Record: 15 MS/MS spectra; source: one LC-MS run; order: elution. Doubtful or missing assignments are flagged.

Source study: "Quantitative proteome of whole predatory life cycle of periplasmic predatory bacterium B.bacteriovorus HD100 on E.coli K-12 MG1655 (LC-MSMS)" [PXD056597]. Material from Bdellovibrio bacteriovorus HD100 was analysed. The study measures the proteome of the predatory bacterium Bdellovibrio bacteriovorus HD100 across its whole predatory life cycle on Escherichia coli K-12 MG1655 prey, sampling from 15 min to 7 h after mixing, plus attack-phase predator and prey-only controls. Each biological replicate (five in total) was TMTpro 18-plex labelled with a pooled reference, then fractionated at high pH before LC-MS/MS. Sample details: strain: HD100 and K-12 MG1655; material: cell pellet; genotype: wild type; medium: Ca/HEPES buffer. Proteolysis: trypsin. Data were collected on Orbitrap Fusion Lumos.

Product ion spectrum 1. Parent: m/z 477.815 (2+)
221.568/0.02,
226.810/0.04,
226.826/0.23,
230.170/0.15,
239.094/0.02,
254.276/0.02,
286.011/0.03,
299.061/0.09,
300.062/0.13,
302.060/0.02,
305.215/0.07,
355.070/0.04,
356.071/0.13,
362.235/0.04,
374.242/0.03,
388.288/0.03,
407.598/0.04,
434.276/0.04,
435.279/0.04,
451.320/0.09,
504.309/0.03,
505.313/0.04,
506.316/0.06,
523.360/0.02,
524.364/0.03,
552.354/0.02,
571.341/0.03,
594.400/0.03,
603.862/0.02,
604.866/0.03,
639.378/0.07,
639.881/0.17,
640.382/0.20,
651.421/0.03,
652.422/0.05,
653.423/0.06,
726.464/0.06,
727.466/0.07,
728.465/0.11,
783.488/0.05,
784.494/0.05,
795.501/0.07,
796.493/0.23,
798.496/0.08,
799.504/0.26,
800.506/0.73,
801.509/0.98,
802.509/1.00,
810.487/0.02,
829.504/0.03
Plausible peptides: none found

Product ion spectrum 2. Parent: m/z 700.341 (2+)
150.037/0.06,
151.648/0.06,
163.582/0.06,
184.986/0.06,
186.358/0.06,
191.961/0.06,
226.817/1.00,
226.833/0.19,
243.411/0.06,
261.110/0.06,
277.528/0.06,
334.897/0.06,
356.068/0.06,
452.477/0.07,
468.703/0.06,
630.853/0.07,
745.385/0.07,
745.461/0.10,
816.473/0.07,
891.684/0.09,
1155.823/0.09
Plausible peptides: not identified

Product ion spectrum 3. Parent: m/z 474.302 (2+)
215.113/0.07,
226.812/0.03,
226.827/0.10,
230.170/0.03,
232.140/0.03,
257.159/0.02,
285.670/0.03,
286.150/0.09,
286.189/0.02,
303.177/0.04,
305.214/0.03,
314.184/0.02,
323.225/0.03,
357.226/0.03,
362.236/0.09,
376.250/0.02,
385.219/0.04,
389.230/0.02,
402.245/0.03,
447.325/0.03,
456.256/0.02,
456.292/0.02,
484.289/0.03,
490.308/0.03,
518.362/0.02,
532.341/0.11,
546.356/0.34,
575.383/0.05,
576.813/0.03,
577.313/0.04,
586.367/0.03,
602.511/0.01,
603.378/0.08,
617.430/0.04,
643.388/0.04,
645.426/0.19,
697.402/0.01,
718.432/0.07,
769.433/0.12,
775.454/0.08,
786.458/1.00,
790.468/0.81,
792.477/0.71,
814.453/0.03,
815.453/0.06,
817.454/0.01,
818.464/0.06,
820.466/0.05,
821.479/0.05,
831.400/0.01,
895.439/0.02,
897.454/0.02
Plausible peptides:
1) (tmtpro)-GLAVAGR (low, 50%)
Fragment assignments:
m/z 232.14: y(2)
m/z 303.18: y(3)
m/z 402.25: y(4)
m/z 586.37: y(6)
m/z 362.24: b(1)
m/z 546.36: b(3)
m/z 645.43: b(4)
m/z 215.11: y(2)-NH3
m/z 286.15: y(3)-NH3
m/z 385.22: y(4)-NH3
m/z 456.26: y(5)-NH3
m/z 447.33: a(2)
m/z 518.36: a(3)
m/z 617.43: a(4)
m/z 305.21: whole tag

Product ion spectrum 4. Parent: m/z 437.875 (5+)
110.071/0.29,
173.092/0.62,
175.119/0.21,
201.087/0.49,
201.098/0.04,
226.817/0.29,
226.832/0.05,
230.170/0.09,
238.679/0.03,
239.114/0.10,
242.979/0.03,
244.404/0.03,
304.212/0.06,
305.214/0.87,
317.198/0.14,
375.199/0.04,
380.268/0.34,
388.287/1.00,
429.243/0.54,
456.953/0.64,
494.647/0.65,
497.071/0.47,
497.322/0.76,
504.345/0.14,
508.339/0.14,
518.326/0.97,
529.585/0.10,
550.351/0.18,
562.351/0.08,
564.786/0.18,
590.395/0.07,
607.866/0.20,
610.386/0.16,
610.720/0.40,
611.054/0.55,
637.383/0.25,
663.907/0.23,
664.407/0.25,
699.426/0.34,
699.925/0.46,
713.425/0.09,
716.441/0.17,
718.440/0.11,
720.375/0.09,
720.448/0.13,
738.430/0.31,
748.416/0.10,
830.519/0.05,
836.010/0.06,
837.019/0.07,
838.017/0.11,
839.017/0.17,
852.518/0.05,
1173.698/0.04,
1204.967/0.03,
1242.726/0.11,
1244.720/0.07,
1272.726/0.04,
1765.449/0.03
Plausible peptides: no confident match

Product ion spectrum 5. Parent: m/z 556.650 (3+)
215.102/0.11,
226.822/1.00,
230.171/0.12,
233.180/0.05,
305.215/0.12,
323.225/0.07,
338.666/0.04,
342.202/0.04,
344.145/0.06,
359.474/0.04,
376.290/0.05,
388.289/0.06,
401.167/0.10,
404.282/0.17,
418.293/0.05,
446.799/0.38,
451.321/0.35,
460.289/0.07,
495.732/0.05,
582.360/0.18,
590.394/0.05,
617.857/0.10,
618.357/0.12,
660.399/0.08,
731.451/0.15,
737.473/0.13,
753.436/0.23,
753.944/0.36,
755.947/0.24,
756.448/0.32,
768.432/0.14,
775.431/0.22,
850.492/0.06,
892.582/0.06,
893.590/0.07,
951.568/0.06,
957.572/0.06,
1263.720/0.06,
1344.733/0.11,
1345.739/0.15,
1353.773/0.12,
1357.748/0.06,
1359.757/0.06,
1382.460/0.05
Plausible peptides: none found

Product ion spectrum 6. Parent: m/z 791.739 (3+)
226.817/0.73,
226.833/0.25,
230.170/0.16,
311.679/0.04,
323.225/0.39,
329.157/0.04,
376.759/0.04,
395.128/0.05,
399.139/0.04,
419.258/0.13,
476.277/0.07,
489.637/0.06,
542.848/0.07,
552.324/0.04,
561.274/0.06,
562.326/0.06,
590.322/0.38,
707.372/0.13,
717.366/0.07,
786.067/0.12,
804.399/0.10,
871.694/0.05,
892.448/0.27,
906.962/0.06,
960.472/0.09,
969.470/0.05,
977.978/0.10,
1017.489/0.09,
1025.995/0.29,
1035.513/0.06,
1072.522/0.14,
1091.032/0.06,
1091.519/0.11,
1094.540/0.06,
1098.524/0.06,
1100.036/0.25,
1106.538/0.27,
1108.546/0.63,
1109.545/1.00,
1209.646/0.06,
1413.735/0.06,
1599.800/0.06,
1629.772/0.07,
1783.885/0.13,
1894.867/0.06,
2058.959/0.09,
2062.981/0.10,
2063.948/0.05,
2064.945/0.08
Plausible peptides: no reliable match

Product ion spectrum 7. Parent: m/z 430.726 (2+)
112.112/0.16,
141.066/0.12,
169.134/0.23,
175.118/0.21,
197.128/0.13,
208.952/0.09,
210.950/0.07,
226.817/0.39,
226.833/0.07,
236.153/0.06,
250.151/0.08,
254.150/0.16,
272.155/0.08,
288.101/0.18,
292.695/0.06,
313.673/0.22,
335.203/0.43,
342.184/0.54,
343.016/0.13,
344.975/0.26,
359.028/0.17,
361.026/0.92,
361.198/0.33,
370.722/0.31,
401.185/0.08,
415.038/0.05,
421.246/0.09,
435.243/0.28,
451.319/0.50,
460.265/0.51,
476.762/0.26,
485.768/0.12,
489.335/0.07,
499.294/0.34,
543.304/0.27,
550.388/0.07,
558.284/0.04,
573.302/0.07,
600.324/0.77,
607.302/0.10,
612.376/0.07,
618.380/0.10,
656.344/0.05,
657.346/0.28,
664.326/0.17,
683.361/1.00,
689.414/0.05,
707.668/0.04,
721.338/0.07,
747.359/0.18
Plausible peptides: none found

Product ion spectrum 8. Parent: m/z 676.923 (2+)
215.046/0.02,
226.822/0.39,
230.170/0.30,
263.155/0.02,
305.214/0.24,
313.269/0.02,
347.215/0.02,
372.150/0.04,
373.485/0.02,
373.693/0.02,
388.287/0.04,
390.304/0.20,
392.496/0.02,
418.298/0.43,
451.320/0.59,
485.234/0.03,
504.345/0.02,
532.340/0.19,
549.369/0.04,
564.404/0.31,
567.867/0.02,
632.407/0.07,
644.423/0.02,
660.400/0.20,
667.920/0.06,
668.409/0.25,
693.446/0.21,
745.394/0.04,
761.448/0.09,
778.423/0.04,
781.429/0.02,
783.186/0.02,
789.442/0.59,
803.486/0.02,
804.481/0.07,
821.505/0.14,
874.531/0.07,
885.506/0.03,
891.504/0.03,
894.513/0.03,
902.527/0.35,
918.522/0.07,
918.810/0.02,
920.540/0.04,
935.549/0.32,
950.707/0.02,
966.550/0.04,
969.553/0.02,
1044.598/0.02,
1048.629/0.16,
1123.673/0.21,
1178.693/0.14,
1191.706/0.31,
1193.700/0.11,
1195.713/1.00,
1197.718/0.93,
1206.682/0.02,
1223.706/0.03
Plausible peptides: unidentified

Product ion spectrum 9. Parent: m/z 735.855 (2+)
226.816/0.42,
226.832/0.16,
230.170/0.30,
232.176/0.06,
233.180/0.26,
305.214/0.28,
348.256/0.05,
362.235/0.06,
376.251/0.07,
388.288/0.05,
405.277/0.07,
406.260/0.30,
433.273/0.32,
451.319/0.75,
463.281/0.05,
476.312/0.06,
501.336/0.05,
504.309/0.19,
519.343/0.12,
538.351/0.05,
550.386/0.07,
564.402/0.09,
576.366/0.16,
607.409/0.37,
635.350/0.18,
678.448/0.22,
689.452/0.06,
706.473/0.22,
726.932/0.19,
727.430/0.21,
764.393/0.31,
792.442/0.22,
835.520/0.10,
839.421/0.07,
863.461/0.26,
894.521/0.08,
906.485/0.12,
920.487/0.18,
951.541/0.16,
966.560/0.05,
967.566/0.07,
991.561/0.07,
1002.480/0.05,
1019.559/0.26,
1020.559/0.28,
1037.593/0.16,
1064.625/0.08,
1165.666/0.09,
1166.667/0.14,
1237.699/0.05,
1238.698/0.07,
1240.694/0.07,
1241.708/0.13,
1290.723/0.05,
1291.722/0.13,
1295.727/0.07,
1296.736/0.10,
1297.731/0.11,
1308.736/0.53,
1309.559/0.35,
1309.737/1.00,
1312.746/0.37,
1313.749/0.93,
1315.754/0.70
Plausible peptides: unassigned
A peptide near this m/z would explain some peaks: (tmtpro)-QAMEVGVK(tmtpro)/2 at m/z 735.43, with y(1) 451.32, b(2) 504.31, y(2) 550.39, y(3) 607.41, b(3) 635.35, y(4) 706.47, b(4) 764.39, y(5) 835.52, b(5) 863.46, b(6) 920.49, y(6) 966.56, y(7) 1037.59

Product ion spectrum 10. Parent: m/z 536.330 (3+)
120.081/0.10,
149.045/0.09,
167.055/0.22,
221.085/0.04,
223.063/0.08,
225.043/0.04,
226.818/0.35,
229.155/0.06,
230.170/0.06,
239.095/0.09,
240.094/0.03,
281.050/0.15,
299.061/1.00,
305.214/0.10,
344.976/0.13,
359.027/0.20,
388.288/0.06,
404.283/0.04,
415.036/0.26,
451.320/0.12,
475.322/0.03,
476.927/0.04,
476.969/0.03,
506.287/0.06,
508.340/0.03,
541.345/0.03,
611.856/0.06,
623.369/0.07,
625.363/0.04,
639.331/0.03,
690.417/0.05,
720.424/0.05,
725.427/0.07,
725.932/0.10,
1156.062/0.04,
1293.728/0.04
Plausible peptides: not identified

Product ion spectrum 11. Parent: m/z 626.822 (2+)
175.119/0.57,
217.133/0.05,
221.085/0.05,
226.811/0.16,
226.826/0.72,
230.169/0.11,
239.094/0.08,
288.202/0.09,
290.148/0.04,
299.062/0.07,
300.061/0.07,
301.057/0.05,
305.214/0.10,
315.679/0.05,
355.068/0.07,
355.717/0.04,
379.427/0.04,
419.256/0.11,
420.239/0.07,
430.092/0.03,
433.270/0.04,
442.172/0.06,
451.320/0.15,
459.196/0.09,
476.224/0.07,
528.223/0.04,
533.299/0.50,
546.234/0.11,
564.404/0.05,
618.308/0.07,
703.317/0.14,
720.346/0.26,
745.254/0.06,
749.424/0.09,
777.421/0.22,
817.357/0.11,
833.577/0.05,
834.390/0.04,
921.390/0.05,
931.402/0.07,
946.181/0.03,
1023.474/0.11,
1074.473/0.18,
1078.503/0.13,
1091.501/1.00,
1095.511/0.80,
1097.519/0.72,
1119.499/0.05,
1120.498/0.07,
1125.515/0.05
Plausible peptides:
1) (tmtpro)-NNPFWDR (moderate, 80%)
Fragment assignments:
m/z 175.12: y(1)
m/z 290.15: y(2)
m/z 476.22: y(3)
m/z 720.35: y(5)
m/z 834.39: y(6)
m/z 419.26: b(1)
m/z 533.30: b(2)
m/z 777.42: b(4)
m/z 459.20: y(3)-NH3
m/z 703.32: y(5)-NH3
m/z 817.36: y(6)-NH3
m/z 749.42: a(4)
m/z 618.31: prec-NH3(2+)
m/z 546.23: PFWD internal
m/z 305.21: whole tag

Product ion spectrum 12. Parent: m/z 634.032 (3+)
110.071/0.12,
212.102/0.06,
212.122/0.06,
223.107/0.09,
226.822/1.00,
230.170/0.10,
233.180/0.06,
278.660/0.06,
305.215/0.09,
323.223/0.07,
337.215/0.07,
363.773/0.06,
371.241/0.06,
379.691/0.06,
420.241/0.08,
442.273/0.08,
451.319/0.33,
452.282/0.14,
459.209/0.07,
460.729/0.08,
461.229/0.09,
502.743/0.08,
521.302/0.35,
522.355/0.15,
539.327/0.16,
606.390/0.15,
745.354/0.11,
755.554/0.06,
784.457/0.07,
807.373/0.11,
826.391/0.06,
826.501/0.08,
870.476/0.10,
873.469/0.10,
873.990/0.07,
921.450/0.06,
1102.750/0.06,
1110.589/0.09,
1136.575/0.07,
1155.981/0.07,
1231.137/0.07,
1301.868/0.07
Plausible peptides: none found

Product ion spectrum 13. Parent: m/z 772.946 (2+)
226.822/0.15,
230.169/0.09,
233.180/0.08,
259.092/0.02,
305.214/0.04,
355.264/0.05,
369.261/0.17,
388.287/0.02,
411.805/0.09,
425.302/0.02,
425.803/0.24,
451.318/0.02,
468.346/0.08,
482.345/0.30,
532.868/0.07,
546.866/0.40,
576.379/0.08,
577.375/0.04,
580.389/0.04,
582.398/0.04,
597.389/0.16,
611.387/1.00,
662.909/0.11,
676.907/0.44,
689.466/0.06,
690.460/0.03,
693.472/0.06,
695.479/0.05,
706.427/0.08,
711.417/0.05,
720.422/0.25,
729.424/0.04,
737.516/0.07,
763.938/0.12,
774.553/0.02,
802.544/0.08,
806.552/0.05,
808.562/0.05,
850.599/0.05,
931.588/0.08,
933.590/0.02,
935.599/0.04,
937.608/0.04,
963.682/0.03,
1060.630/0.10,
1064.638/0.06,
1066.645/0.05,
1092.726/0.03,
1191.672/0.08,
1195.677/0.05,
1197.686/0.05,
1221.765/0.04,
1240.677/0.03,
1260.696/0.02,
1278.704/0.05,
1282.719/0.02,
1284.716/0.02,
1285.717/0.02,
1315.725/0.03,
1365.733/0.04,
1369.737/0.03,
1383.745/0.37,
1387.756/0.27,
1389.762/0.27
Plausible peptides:
1) (tmtpro)-K(tmtpro)IIEEMSS (moderate, 80%)
Fragment assignments:
m/z 737.52: b(1)
m/z 850.60: b(2)
m/z 963.68: b(3)
m/z 1092.73: b(4)
m/z 546.87: b(4)(2+)
m/z 1221.77: b(5)
m/z 611.39: b(5)(2+)
m/z 676.91: b(6)(2+)
m/z 720.42: b(7)(2+)
m/z 711.42: b(7)-H2O(2+)
m/z 763.94: prec-H2O(2+)
m/z 305.21: whole tag

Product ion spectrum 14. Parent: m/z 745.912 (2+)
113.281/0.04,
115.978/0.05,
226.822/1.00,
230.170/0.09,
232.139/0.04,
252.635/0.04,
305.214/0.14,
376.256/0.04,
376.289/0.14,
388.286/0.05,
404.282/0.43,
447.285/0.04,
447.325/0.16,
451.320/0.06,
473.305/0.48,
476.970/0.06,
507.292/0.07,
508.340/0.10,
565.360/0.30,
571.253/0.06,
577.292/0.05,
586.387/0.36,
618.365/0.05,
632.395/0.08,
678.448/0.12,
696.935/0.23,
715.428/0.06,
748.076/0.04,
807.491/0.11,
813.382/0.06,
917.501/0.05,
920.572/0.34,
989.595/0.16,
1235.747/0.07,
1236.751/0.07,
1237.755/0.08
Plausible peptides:
1) (tmtpro)-M(ox)MTEINK(tmtpro) (low, 55%)
2) (tmtpro)-MM(ox)TEINK(tmtpro) (very low, 20%)
The doubt is over which residue is modified.
Fragment assignments (first sequence):
m/z 451.32: y(1)
m/z 565.36: y(2)
m/z 678.45: y(3)
m/z 807.49: y(4)
m/z 813.38: b(4)
m/z 305.21: whole tag

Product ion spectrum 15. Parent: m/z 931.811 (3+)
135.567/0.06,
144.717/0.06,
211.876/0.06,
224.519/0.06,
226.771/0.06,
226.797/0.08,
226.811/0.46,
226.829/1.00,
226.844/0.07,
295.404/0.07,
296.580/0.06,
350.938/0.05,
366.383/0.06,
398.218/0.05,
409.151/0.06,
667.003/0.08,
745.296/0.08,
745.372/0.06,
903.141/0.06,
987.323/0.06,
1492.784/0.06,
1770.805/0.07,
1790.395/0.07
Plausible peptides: unknown